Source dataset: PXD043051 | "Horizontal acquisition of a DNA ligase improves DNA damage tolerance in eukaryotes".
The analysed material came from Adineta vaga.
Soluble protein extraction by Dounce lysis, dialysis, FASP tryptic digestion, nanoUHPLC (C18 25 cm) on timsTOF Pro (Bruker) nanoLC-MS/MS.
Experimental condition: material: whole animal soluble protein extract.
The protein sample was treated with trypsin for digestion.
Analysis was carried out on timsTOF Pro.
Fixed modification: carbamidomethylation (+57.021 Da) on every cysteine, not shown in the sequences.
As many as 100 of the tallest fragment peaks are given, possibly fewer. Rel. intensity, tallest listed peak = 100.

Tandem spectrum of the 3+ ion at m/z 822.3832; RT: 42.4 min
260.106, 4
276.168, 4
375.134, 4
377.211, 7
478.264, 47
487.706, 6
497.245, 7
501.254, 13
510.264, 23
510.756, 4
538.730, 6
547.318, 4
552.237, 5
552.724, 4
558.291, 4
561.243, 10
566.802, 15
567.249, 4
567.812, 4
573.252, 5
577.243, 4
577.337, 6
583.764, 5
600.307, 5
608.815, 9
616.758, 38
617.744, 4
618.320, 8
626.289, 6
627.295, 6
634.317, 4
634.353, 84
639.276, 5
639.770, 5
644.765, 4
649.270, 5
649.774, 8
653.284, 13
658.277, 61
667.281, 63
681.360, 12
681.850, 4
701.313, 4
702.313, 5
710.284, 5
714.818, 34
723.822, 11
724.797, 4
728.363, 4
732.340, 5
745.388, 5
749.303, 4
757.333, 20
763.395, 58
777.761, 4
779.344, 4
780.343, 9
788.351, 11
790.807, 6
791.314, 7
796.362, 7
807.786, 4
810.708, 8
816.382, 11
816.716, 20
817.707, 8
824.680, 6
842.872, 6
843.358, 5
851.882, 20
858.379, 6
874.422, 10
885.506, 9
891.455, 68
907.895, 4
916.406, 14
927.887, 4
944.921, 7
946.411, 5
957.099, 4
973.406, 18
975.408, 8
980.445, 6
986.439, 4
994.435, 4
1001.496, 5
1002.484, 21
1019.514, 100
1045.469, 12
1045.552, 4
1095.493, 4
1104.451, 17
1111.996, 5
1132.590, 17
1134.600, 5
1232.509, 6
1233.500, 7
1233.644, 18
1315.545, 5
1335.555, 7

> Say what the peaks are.
- 260.11: int MQ
- 276.17: y2
- 375.13: int DMQ
- 377.21: y3
- 478.26: y4
- 501.25: y9-H2O++
- 510.26: y9++
- 552.72: b11++
- 558.29: y10-NH3++
- 566.80: y10++
- 577.34: y5
- 608.82: y11-NH3++
- 616.76: b12++
- 626.29: b7
- 634.35: y6
- 658.28: b13-H2O++
- 667.28: b13++
- 681.36: y12++
- 714.82: b14-H2O++
- 723.82: b14++
- 745.39: y7-H2O
- 757.33: b8
- 763.40: y7
- 779.34: b15-NH3++
- 816.38: precursor-H2O+++
- 816.72: precursor-NH3+++
- 842.87: b16-H2O++
- 843.36: b16-NH3++
- 851.88: b16++
- 858.38: b9
- 874.42: y8-NH3
- 891.46: y8
- 907.90: b17-NH3++
- 916.41: b17++
- 944.92: b18++
- 973.41: b10
- 994.44: b19++
- 1001.50: y9-H2O
- 1002.48: y9-NH3
- 1019.51: y9
- 1095.49: b21++
- 1104.45: b11
- 1132.59: y10
- 1232.51: b12
- 1233.64: y11
- 1315.55: b13-H2O

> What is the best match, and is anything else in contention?
SGVSHSAMTDMQTIQQEGVTTTR
How sure: 99%
Could also be: none found

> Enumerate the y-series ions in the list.
y2, y3, y4, y5, y6, y7, y8, y9, y10, y11 and y12.

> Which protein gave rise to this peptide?
Arf-GAP domain-containing protein (EDS130_LOCUS11434, A0A814BWX1, Adineta ricciae), residues 316 to 338; it is shared, with other genes numbering 1.

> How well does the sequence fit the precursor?
Using the theoretical m/z of 822.3847, one obtains an error of -1.8 ppm.

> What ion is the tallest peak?
Ion: y9. m/z: 1019.514. Corresponds to the last 9 residues (QQEGVTTTR), charge 1+.